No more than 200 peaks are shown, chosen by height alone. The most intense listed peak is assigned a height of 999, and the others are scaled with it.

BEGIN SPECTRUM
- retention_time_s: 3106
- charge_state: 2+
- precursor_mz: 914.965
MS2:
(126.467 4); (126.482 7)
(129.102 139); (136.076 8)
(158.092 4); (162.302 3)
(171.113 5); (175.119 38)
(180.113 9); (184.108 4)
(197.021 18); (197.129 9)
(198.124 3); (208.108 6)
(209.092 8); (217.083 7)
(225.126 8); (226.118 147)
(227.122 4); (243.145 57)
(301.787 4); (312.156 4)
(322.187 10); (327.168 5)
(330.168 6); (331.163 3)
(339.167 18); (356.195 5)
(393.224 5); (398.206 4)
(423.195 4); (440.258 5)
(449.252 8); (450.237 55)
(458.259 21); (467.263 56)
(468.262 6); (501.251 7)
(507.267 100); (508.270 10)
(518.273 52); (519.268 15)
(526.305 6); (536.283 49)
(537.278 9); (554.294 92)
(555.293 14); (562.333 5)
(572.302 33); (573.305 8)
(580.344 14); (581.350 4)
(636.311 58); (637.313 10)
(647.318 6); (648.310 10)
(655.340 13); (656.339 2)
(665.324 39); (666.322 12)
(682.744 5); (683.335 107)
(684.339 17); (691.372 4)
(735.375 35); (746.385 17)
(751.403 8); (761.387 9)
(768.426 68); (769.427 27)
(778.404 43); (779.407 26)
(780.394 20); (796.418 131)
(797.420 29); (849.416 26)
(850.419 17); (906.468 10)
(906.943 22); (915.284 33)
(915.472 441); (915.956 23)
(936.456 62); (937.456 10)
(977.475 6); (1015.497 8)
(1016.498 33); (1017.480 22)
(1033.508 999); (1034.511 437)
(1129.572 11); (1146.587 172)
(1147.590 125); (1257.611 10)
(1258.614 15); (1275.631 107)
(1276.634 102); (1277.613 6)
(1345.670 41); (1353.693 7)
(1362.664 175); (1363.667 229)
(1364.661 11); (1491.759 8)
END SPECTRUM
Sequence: (pyro)-EINKSELPSNVEGGAFR (moderate)
Annotated peaks:
m/z 175.119: y1 +R
m/z 322.187: y2 +F
m/z 393.224: y3 +A
m/z 507.267: y5 +GG
m/z 636.311: y6 +E
m/z 735.375: y7 +V
m/z 849.416: y8 +N
m/z 936.456: y9 +S
m/z 1033.508: y10 +P
m/z 1146.587: y11 +L
m/z 1275.631: y12 +E
m/z 1362.664: y13 +S
m/z 225.126: b2 +(pyro)-EI
m/z 339.167: b3 +N
m/z 467.263: b4 +K
m/z 554.294: b5 +S
m/z 683.335: b6 +E
m/z 796.418: b7 +L
m/z 158.092: y1-NH3
m/z 1015.497: y10-H2O
m/z 1129.572: y11-NH3
m/z 1257.611: y12-H2O
m/z 1258.614: y12-NH3
m/z 449.252: b4-H2O
m/z 450.237: b4-NH3
m/z 536.283: b5-H2O
m/z 665.324: b6-H2O
m/z 778.404: b7-H2O
m/z 197.129: a2
m/z 655.340: a6
m/z 768.426: a7
m/z 217.083: int(SE)
m/z 243.145: int(NK)
m/z 312.156: int(SEL-H2O)
m/z 330.168: int(SEL)
m/z 398.206: int(PSNV)
m/z 458.259: int(KSEL)
m/z 468.262: b4 iso1
m/z 508.270: y5 iso1
m/z 555.293: b5 iso1
m/z 637.313: y6 iso1
m/z 656.339: a6 iso1
m/z 666.322: b6-H2O iso1
m/z 684.339: b6 iso1
m/z 769.427: a7 iso1
m/z 779.407: b7-H2O iso1
m/z 797.420: b7 iso1
m/z 850.419: y8 iso1
m/z 937.456: y9 iso1
m/z 1034.511: y10 iso1
m/z 1147.590: y11 iso1
m/z 1276.634: y12 iso1
m/z 1363.667: y13 iso1
m/z 1364.661: y13 iso2

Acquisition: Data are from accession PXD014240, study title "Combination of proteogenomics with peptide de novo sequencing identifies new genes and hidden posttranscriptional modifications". The sample was sourced from Sordaria macrospora. The sample: strain: R19027 (wild type); genotype: wild type; genome: PRJNA391581; material: mycelium; time: 7 days; medium: BMM liquid medium; method: trypsin digestion, pH 8. Cleavage enzyme: trypsin.